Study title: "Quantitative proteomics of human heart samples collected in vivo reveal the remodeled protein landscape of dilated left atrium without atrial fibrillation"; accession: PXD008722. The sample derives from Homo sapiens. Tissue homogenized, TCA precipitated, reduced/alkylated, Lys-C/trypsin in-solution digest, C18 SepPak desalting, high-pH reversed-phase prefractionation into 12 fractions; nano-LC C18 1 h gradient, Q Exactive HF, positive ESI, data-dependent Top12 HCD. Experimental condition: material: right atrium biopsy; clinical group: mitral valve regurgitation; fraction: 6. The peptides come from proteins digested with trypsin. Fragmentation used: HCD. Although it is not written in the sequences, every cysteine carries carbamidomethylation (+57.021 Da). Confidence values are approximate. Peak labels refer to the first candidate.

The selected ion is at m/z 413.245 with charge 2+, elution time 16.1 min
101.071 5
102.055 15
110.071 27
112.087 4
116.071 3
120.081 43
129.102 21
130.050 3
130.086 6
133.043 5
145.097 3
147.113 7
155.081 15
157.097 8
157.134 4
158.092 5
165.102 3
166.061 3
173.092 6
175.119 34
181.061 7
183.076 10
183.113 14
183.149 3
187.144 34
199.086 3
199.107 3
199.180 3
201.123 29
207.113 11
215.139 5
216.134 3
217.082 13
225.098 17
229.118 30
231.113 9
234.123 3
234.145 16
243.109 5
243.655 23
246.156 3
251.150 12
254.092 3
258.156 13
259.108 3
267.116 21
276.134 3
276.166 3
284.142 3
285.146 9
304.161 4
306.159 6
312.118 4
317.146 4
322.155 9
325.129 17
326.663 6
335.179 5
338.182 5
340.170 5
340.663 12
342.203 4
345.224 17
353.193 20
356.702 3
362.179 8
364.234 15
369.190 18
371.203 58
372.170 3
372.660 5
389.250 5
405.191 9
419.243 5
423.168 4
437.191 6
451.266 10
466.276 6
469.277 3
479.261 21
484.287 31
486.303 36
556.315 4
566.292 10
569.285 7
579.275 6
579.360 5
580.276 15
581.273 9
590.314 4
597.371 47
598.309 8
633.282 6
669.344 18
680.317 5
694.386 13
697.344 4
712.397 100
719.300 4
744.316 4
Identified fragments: 147.113 [y1+], 234.145 [y2+], 371.203 [y3+], 484.287 [y4+], 597.371 [y5+], 712.397 [y6+], 356.702 [y6++], 229.118 [b2+], 342.203 [b3+], 129.102 [y1-H2O+], 130.086 [y1-NH3+], 216.134 [y2-H2O+], 353.193 [y3-H2O+], 466.276 [y4-H2O+], 579.360 [y5-H2O+], 694.386 [y6-H2O+], 201.123 [a2+], 338.182 [internal-IHS], 364.234 [internal-IIH], 451.266 [internal-IIHS], 479.261 [internal-DIIH], 110.071 [imm H]
First choice: IDIIHSK - secure
Formula: C37H64N10O11; Calculated monoisotopic mass: 824.4756 Da; Bond coverage: 6 of 6; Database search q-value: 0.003; Source protein: Dystrophin (DMD, P11532); Residues: 2052-2058; Neutral mass: 824.475 Da; Order taken from the database: none